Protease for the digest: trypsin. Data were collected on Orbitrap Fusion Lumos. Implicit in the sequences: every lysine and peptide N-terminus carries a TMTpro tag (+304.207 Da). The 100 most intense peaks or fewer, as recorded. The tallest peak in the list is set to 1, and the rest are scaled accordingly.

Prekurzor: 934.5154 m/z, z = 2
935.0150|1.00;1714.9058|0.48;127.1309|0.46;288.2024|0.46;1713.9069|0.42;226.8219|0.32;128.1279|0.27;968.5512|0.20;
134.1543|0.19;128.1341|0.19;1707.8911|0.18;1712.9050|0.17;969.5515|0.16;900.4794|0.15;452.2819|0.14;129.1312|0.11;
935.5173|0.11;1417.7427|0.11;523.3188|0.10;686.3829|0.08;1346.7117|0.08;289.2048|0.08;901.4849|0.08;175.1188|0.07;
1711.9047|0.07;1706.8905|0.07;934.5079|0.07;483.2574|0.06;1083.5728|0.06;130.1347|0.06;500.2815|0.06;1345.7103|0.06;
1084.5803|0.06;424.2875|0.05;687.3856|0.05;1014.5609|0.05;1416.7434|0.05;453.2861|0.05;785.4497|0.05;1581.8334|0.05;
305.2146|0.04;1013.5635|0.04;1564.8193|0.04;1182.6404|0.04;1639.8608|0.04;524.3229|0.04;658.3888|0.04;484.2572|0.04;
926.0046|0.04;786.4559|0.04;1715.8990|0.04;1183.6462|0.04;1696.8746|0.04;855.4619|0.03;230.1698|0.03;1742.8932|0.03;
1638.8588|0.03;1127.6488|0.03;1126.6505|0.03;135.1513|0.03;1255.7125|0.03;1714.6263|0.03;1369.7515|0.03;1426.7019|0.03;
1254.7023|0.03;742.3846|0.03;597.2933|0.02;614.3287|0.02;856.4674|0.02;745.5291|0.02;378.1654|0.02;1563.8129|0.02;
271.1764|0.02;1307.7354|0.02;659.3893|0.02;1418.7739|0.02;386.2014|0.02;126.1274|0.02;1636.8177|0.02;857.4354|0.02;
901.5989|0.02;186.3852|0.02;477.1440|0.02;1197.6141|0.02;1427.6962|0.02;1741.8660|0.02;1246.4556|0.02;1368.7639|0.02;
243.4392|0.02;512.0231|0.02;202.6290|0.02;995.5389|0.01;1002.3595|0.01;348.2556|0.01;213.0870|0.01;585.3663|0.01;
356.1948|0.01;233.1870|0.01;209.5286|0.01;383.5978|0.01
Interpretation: FAYVDILQNPDIR
Reliability: confident
Not ruled out: n/a
Precursor mass error: -0.1 ppm
Matched intensity: 54%
Backbone bonds with an ion: 11 of 12
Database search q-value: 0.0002
Precursor neutral mass: 1867.016 Da
Residues whose order the peaks leave open: P10-D11
Assigned peaks: 175.1188 -> y1 +R | 288.2024 -> y2 +I | 500.2815 -> y4 +PD | 614.3287 -> y5 +N | 742.3846 -> y6 +Q | 855.4619 -> y7 +L | 968.5512 -> y8 +I | 1083.5728 -> y9 +D | 1182.6404 -> y10 +V | 1345.7103 -> y11 +Y | 1416.7434 -> y12 +A | 452.2819 -> b1 +F | 523.3188 -> b2 +A | 686.3829 -> b3 +Y | 785.4497 -> b4 +V | 900.4794 -> b5 +D | 1013.5635 -> b6 +I | 1126.6505 -> b7 +L | 1254.7023 -> b8 +Q | 271.1764 -> y2-NH3 | 386.2014 -> y3-NH3 | 483.2574 -> y4-NH3 | 597.2933 -> y5-NH3 | 1563.8129 -> b11-NH3 | 424.2875 -> a1 | 658.3888 -> a3 | 926.0046 -> p-NH3²⁺ | 934.5079 -> p²⁺ | 213.0870 -> int. PD | 356.1948 -> int. LQN | 378.1654 -> int. YVD | 305.2146 -> whole tag | 126.1274 -> reporter | 127.1309 -> reporter | 128.1279 -> reporter | 128.1341 -> reporter | 129.1312 -> reporter | 130.1347 -> reporter | 134.1543 -> reporter | 135.1513 -> reporter | 289.2048 -> y2 iso1 | 453.2861 -> b1 iso1 | 484.2572 -> y4-NH3 iso1 | 524.3229 -> b2 iso1 | 659.3893 -> a3 iso1 | 687.3856 -> b3 iso1 | 786.4559 -> b4 iso1 | 856.4674 -> y7 iso1 | 901.4849 -> b5 iso1 | 969.5515 -> y8 iso1 | 1014.5609 -> b6 iso1 | 1084.5803 -> y9 iso1 | 1127.6488 -> b7 iso1 | 1183.6462 -> y10 iso1 | 1255.7125 -> b8 iso1 | 1346.7117 -> y11 iso1